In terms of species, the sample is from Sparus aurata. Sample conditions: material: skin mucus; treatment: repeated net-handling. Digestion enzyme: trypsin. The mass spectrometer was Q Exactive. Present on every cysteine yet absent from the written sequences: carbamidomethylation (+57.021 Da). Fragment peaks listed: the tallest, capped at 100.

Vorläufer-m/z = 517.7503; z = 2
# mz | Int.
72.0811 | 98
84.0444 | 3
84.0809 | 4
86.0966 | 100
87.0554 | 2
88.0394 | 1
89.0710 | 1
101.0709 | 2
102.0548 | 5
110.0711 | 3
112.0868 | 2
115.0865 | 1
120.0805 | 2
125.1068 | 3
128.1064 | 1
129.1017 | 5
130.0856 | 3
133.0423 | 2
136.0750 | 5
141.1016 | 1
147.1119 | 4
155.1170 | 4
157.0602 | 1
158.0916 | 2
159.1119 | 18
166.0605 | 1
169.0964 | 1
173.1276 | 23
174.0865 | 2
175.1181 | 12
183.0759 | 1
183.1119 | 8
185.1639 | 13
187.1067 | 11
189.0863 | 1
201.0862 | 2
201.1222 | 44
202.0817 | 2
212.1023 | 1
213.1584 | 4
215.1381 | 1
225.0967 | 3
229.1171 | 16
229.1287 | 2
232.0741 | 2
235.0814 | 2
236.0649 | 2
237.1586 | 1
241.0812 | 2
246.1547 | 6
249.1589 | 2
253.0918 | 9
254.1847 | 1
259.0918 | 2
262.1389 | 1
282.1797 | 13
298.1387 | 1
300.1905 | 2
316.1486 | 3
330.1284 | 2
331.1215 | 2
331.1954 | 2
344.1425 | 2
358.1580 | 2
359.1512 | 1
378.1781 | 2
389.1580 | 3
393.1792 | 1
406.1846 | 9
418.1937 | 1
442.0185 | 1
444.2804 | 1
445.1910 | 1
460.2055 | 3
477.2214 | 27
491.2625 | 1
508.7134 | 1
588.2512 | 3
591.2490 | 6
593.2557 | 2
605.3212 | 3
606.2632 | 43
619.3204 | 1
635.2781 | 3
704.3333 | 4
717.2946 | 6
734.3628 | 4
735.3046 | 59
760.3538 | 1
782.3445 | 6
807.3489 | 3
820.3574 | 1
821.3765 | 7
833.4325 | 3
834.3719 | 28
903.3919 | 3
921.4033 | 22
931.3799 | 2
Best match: LSVEEACAR
Confidence: 99%
Modifications: only the fixed ones
Monoisotopic mass: 1033.4862 Da
Precursor error: -0.2 ppm
Matched intensity: 79%
Cleavages seen: 8 of 8
Organism: Sparus aurata
Residues whose order the peaks leave open: none
Annotated peaks:
175.1181,y1
246.1547,y2
406.1846,y3
477.2214,y4
606.2632,y5
735.3046,y6
834.3719,y7
921.4033,y8
201.1222,b2
300.1905,b3
158.0916,y1-NH3
229.1287,y2-NH3
389.1580,y3-NH3
588.2512,y5-H2O
717.2946,y6-H2O
359.1512,y6-H2O^2
903.3919,y8-H2O
183.1119,b2-H2O
282.1797,b3-H2O
173.1276,a2
159.1119,int SV-CO
169.0964,int SV-H2O
183.0759,int EA-H2O
187.1067,int SV
201.0862,int EA
229.1171,int VE
232.0741,int AC
241.0812,int EE-H2O
259.0918,int EE
298.1387,int SVE-H2O
316.1486,int SVE
330.1284,int EEA
358.1580,int VEE
445.1910,int SVEE
72.0811,imm. V
84.0444,imm. E-H2O
86.0966,imm. L/I
102.0548,imm. E
112.0868,imm. R-NH3
133.0423,imm. C(cam)